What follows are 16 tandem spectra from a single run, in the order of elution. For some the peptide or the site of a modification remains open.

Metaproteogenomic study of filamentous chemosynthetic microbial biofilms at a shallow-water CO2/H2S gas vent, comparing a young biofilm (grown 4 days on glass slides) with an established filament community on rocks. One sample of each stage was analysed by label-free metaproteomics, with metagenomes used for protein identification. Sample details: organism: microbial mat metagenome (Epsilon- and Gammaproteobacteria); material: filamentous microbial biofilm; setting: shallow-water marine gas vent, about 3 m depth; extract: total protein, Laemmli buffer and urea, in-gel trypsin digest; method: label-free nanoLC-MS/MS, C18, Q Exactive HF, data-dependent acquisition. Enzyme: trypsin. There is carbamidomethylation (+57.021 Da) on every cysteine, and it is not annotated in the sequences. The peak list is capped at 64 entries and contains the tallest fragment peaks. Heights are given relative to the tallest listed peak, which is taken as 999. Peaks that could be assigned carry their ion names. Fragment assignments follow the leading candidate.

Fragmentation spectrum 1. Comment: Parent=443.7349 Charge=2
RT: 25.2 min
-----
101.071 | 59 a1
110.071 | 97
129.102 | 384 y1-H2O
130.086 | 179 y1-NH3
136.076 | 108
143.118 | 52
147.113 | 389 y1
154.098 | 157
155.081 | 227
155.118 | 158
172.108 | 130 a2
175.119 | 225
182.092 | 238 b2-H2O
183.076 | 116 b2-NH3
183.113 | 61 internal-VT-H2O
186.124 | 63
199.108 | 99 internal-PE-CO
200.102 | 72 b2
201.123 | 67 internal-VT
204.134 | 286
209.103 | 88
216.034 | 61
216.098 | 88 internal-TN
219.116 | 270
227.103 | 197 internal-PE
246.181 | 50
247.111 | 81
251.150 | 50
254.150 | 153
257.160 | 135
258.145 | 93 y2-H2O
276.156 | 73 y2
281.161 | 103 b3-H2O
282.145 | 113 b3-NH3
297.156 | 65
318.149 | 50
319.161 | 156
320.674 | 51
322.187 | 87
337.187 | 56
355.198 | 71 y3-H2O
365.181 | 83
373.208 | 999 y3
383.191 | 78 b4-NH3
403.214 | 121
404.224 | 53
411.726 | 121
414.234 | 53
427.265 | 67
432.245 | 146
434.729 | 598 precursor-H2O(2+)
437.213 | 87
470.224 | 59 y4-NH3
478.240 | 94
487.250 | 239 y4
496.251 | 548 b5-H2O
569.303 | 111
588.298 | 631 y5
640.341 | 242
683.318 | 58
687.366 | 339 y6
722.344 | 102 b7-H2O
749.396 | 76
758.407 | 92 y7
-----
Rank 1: QAVTNPEK
Confidence: confident, 99%
Calculated mass: 885.4556 Da | Error: -0.4 ppm | Residues whose order the peaks leave open: none

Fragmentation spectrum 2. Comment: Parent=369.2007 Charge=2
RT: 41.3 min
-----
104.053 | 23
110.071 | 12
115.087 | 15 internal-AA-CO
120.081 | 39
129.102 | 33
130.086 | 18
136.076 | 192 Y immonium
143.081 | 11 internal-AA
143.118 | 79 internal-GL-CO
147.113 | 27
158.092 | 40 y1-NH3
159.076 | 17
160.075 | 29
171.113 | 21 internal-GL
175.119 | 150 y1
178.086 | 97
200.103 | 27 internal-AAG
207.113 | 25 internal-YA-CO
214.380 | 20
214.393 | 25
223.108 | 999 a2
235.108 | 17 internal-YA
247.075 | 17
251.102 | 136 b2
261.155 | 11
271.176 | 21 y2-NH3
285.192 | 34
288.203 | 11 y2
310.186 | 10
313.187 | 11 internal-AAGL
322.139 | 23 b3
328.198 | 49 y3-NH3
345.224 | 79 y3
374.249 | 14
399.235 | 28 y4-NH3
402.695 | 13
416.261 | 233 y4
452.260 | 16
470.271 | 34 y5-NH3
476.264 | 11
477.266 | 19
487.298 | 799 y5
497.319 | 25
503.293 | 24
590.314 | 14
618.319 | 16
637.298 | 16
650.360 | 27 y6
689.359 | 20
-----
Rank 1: SYAAGLR
Confidence: confident, 99%
Calculated mass: 736.3868 Da | Error: +0.1 ppm | Residues whose order the peaks leave open: none

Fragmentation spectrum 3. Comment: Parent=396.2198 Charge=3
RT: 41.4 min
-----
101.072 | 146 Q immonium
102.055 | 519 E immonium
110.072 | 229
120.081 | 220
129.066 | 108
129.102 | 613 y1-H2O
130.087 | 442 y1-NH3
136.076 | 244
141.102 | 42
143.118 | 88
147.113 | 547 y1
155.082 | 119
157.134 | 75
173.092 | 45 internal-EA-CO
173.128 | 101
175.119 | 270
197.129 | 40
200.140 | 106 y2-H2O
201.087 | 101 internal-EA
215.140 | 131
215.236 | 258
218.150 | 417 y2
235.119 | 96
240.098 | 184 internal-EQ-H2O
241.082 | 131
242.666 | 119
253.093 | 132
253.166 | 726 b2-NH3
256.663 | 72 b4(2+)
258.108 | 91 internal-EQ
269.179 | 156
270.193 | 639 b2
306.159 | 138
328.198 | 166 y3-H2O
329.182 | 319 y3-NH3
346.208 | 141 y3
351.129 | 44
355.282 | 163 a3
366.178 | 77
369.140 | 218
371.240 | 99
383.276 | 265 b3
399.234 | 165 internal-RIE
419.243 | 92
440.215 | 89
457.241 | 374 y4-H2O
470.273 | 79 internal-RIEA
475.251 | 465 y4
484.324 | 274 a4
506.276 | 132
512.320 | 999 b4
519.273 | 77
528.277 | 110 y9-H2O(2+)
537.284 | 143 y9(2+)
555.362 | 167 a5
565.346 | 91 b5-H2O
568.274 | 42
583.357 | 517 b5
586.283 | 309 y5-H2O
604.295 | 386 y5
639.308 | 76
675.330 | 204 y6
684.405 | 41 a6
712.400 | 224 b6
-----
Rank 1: IRIEAEEQAK
Confidence: confident, 99%
Calculated mass: 1185.6354 Da | Error: +1.9 ppm | Residues whose order the peaks leave open: none

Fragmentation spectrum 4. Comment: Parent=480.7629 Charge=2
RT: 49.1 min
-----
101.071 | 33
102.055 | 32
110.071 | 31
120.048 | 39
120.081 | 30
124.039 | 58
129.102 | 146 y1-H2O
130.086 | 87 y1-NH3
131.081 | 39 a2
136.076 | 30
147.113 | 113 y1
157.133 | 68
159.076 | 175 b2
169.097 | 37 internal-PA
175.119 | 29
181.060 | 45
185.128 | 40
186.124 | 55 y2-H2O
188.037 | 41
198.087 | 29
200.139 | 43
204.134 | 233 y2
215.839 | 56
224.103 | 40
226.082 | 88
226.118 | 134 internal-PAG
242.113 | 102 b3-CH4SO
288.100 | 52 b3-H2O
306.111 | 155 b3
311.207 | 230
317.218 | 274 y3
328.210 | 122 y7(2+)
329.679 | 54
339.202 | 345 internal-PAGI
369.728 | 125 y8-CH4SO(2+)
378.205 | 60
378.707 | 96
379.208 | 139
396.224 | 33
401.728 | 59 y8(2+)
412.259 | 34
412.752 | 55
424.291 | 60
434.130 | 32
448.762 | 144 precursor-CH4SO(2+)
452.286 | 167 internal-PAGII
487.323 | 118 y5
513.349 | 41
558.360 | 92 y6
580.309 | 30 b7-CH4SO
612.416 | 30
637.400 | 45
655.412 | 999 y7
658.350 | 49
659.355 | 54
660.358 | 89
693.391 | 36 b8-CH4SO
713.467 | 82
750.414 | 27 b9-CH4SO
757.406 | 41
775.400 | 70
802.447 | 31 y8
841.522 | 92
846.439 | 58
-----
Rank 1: TGM[Oxidation]PAGIIGK
Confidence: confident, 99%
Calculated mass: 959.5110 Da | Error: +0.3 ppm | Residues whose order the peaks leave open: T1-G2, G6-I7

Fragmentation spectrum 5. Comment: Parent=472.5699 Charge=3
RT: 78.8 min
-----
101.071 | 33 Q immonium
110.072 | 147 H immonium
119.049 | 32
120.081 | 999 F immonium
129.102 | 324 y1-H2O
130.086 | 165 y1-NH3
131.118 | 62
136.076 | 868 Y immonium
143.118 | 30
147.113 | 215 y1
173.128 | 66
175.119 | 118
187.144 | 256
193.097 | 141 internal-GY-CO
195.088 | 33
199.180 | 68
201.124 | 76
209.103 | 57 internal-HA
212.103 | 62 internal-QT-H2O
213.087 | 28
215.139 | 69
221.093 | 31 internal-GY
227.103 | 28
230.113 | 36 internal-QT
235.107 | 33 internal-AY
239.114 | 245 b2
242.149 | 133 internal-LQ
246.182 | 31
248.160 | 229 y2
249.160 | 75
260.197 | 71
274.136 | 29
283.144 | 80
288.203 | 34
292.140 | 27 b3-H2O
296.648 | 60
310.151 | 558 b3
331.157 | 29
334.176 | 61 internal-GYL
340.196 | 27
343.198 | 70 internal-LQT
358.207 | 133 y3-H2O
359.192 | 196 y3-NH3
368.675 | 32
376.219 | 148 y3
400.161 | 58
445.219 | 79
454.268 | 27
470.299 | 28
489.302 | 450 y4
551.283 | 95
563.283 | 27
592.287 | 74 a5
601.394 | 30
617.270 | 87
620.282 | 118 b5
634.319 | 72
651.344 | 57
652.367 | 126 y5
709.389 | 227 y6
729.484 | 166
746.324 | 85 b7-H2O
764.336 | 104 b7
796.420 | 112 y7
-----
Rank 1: THAYFSGYLQTK
Confidence: confident, 99%
Calculated mass: 1414.6881 Da | Error: -0.2 ppm | Residues whose order the peaks leave open: T1-H2, Y4-F5

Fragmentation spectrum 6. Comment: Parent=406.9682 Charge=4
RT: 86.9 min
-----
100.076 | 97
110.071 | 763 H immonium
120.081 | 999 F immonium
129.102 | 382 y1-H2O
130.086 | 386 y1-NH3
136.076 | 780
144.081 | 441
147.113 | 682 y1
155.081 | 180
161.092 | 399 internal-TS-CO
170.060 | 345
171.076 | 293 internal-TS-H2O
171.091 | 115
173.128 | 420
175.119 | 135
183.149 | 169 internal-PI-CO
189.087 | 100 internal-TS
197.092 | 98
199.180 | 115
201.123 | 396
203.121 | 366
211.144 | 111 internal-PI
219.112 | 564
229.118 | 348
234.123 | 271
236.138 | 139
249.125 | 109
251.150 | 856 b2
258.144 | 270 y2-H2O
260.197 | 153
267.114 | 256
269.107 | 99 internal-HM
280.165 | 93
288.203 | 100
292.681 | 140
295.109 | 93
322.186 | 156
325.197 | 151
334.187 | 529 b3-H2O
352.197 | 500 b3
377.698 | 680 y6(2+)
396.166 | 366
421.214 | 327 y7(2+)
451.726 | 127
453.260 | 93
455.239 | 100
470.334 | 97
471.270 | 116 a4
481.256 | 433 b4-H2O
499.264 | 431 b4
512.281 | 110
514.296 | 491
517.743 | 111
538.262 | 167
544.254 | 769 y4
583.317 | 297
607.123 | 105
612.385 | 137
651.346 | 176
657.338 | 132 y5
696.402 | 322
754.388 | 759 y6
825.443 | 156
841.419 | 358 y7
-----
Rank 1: IHTFIATSPIHMEK
Confidence: confident, 99%
Calculated mass: 1623.8443 Da | Error: -0.4 ppm | Residues whose order the peaks leave open: I1-H2, I5-T7, H11-E13

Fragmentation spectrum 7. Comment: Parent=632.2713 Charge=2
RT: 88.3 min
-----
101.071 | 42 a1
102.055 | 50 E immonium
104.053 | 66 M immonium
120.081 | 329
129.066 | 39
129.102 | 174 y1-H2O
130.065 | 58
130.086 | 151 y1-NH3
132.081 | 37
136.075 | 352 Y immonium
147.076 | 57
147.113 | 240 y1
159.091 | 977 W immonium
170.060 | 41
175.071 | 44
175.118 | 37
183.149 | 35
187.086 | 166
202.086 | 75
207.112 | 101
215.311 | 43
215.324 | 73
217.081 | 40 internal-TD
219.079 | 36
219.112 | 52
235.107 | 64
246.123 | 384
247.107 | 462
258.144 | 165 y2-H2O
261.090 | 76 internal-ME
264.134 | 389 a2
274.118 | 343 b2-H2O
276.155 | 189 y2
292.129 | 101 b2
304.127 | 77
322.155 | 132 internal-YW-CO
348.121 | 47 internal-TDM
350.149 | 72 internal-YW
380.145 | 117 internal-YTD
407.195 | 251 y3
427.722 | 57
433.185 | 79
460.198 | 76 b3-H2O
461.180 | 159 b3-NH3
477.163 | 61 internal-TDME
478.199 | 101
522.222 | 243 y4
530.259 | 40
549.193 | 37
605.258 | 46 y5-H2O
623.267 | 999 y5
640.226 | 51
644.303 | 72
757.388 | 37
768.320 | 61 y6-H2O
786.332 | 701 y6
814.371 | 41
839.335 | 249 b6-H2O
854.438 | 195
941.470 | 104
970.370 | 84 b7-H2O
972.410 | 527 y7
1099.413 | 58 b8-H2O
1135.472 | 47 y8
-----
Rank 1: QYWYTDMEK
Confidence: confident, 99%
Calculated mass: 1262.5278 Da | Error: +0.2 ppm | Residues whose order the peaks leave open: none

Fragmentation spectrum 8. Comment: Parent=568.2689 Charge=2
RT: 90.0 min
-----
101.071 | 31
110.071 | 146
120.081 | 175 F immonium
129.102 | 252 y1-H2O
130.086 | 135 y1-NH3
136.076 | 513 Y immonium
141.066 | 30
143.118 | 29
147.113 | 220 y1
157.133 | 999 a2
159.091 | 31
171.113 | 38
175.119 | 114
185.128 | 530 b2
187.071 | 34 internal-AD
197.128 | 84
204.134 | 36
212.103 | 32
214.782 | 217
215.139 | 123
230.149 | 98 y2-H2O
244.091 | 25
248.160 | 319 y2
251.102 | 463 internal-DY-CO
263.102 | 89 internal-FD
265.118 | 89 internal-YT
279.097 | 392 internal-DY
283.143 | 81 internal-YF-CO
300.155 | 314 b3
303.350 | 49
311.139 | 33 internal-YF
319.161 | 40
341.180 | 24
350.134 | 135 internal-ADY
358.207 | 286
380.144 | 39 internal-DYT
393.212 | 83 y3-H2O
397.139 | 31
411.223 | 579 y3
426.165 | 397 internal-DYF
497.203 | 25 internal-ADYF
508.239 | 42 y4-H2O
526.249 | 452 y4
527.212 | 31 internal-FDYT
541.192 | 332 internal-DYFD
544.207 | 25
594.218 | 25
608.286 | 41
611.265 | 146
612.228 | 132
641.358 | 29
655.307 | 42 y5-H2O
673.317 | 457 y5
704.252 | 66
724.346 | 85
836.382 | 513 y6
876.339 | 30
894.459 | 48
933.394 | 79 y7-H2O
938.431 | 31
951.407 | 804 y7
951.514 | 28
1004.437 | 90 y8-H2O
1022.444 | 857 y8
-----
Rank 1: IADYFDYTK
Confidence: confident, 99%
Calculated mass: 1134.5233 Da | Error: -0.1 ppm | Residues whose order the peaks leave open: none

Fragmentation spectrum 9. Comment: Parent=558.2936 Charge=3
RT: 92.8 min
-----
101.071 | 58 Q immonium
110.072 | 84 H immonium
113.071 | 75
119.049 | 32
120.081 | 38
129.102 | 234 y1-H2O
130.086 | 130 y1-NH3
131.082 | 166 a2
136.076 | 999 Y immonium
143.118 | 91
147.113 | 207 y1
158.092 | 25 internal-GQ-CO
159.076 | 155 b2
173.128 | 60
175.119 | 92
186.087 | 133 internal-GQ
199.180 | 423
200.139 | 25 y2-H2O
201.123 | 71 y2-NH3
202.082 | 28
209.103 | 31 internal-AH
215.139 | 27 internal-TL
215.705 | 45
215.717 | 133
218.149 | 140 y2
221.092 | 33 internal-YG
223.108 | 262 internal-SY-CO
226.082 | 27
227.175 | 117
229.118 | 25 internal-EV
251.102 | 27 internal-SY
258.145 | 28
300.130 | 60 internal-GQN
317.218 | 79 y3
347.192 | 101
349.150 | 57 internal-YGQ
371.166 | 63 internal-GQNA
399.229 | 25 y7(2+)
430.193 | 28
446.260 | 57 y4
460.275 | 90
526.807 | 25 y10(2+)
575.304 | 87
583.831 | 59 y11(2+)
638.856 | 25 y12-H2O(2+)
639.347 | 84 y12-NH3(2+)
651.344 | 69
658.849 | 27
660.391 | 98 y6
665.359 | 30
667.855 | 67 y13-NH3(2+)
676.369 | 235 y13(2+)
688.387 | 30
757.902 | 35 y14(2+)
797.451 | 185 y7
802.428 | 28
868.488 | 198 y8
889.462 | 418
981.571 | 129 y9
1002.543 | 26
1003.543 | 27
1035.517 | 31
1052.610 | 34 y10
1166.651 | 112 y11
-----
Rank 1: ASYGQNALAHTLEVAK
Confidence: confident, 99%
Calculated mass: 1671.8580 Da | Error: +0.6 ppm | Residues whose order the peaks leave open: A1-S2, G4-Q5, T11-L12

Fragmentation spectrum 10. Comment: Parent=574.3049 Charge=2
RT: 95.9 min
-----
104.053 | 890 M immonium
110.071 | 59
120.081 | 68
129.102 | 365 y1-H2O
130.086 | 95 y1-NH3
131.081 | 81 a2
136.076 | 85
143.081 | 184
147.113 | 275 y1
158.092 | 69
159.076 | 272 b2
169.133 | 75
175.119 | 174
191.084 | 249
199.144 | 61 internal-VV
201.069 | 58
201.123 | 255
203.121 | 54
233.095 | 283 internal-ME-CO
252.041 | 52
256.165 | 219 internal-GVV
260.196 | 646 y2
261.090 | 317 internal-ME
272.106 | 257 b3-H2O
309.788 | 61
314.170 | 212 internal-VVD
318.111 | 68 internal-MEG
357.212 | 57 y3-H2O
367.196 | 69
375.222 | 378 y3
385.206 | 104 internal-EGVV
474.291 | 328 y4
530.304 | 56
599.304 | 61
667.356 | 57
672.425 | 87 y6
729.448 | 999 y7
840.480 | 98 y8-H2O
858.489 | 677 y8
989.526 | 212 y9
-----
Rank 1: ASMEGVVVDIK
Confidence: confident, 99%
Calculated mass: 1146.5955 Da | Error: -0.2 ppm | Residues whose order the peaks leave open: A1-S2

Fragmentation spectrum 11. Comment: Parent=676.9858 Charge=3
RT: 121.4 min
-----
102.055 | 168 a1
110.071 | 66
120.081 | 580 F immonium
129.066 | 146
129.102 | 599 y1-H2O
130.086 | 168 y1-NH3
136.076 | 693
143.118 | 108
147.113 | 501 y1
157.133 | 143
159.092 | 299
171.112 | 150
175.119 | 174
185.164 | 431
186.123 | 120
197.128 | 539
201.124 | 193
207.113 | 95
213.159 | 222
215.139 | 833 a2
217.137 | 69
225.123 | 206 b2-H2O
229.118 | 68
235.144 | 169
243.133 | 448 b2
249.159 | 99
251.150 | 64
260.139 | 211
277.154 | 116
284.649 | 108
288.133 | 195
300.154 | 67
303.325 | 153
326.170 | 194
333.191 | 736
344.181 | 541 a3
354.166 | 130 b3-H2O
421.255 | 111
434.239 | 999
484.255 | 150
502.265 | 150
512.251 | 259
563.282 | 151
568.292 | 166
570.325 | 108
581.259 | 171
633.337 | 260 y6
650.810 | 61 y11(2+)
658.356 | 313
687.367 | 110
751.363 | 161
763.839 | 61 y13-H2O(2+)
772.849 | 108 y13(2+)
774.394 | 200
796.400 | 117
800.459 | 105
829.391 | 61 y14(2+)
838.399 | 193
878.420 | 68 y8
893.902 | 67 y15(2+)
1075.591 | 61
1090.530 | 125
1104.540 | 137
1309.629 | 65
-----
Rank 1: EIELEDKFM[Oxidation]NMGAQMVK
Confidence: fairly confident, 85%
Also possible: something unlisted, doubtful, 15%
Calculated mass: 2027.9366 Da | Error: -0.5 ppm | Residues whose order the peaks leave open: E1-I2, E5-D6, K7-M9, N10-M11, G12-V16

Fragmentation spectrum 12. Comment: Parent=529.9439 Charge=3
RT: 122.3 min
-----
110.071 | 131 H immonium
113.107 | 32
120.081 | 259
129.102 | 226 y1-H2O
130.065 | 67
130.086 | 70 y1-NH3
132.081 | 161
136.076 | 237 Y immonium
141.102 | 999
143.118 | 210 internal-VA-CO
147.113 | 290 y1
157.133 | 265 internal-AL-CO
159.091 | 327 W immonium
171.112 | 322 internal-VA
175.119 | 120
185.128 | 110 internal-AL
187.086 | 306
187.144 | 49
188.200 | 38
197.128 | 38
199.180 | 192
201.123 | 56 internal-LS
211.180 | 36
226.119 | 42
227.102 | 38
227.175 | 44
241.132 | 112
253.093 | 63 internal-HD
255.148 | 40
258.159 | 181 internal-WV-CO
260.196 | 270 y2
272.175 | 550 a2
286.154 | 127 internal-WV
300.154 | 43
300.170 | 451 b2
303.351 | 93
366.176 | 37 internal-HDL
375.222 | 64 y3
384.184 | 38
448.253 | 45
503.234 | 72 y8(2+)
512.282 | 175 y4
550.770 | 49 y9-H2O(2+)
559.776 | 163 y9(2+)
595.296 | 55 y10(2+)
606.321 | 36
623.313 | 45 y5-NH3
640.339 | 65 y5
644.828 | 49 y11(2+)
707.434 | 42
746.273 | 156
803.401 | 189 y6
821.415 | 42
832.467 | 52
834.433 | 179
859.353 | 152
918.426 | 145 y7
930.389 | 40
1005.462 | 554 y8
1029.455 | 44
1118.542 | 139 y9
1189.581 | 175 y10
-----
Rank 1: LWVALSDYQHDLK
Confidence: confident, 99%
Calculated mass: 1586.8093 Da | Error: +0.4 ppm | Residues whose order the peaks leave open: L1-W2

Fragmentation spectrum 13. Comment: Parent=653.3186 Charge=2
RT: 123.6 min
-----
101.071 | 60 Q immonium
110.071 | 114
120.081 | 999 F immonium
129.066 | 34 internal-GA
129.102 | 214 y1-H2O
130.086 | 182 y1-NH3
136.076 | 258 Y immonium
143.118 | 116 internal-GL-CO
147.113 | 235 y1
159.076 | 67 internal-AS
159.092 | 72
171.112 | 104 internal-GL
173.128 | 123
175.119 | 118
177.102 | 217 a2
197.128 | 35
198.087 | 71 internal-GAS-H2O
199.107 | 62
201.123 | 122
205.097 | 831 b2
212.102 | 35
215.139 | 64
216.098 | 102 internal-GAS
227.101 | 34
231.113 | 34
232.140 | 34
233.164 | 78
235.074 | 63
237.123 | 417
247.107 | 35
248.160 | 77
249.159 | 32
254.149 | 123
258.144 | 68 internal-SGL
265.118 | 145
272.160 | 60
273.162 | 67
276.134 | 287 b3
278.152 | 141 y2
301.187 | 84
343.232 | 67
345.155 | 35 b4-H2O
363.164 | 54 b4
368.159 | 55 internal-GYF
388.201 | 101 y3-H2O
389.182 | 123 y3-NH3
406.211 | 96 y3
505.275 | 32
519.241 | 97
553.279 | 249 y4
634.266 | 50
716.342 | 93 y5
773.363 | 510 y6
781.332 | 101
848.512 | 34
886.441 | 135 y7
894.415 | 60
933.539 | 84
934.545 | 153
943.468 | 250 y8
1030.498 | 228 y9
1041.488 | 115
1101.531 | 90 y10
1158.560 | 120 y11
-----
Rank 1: FGASGLGYFQMK
Confidence: confident, 99%
Calculated mass: 1304.6223 Da | Error: +0.2 ppm | Residues whose order the peaks leave open: none

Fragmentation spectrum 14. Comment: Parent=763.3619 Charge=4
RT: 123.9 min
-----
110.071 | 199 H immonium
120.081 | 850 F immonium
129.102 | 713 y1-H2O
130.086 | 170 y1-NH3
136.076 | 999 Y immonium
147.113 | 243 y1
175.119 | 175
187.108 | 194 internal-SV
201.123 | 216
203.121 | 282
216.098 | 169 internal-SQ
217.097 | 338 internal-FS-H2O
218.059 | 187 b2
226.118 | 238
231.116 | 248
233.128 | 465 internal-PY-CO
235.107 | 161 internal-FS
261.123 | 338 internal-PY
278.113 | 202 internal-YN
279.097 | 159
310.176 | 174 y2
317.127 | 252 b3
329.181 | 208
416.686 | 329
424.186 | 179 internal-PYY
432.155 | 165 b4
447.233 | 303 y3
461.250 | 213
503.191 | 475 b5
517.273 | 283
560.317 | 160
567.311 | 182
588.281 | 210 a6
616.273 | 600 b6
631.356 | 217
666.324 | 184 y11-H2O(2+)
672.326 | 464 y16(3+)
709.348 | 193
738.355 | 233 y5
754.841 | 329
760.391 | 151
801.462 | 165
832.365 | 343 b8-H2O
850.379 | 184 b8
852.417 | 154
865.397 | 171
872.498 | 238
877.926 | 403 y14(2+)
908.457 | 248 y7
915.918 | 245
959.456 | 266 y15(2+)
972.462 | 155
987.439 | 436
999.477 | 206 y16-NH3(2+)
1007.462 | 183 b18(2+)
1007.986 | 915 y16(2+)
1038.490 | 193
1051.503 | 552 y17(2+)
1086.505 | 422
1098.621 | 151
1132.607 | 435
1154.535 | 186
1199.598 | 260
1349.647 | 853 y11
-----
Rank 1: CGVDALFSVSPYYNKPSQEGLYQHYK
Confidence: tentative, 60%
Also possible: CGVDAIFSVSPYYNKPSQEGLYQHYK, doubtful, 20%; CGVDAIFSVSPYYNKPSQEGIYQHYK, doubtful, 20%

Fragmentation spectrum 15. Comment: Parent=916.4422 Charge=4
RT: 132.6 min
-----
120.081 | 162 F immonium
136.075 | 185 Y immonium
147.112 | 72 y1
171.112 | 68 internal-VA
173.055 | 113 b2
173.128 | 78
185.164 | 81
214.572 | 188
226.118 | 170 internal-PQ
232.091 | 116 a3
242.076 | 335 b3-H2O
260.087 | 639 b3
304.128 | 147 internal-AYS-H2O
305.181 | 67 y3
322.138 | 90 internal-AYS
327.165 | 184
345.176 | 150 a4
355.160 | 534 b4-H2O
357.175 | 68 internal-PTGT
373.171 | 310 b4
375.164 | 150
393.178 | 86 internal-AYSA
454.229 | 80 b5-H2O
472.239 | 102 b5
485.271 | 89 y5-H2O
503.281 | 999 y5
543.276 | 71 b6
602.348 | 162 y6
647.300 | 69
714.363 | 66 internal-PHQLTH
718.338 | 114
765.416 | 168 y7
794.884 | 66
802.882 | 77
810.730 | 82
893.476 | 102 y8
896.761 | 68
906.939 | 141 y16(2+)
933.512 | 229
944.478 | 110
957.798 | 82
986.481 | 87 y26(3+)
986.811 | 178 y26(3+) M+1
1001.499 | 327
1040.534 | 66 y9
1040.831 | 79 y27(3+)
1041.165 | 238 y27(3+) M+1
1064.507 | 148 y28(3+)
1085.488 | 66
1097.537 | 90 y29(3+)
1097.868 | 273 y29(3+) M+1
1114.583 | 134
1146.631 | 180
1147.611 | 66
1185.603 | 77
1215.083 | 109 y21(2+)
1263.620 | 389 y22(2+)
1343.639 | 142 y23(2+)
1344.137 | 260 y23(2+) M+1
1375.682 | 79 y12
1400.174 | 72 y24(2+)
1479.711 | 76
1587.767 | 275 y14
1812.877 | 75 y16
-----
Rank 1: DGSIVAYSAICPHQLTHPQPDTSFFQYVPTGTK
Confidence: confident, 99%
Calculated mass: 3661.7511 Da | Error: -3.1 ppm | Residues whose order the peaks leave open: D1-G2, S8-A9, H13-H17, P18-Q19, P20-D21, T22-F24, P29-T30, G31-T32

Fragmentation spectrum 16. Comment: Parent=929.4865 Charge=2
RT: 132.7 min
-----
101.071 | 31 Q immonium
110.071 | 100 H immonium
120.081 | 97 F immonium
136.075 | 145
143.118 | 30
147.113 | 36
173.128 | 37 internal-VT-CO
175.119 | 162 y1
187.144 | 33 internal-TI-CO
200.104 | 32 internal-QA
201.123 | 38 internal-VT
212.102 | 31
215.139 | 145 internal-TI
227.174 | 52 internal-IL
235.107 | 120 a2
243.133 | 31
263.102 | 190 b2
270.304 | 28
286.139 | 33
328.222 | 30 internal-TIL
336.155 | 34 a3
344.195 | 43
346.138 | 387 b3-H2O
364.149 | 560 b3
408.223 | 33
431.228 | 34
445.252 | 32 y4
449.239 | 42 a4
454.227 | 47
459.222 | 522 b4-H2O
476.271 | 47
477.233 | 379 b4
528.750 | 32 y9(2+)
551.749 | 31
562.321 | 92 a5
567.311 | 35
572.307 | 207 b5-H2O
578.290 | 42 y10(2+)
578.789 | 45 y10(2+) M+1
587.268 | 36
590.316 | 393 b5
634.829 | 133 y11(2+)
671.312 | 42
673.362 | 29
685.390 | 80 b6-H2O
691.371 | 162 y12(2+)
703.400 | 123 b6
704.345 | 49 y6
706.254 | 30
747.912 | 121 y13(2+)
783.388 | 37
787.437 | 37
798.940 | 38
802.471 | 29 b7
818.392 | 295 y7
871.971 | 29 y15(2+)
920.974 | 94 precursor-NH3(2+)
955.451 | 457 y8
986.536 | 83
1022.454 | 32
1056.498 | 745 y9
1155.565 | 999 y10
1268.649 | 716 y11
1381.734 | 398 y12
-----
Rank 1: DFTILIVTHNMQQAAR
Confidence: confident, 99%
Calculated mass: 1856.9567 Da | Error: +0.9 ppm | Residues whose order the peaks leave open: M11-Q12, Q13-A15